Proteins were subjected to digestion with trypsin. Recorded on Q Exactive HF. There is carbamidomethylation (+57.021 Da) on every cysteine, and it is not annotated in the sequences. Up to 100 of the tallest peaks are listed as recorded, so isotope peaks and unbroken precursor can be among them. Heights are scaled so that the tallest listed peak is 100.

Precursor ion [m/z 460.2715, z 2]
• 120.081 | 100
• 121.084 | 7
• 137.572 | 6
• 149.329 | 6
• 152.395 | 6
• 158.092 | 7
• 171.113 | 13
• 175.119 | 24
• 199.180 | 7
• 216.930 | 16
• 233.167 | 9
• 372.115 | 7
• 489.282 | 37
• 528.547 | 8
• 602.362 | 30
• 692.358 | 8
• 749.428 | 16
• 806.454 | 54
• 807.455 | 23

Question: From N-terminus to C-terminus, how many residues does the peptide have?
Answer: Number of residues: 8.

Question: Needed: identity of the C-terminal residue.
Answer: R = arginine.

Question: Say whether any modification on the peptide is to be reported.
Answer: No, none.

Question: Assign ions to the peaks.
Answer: 120.081 (F immonium), 806.454 (y7), 489.282 (y4), 602.362 (y5), 175.119 (y1), 807.455 (y7 isotope), 749.428 (y6), 171.113 (b2), 158.092 (y1-17), 121.084 (F immonium isotope)

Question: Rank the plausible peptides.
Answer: IGFLSNIR 99%

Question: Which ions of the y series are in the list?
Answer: y1, y4, y5, y6 and y7.

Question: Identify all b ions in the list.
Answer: b2.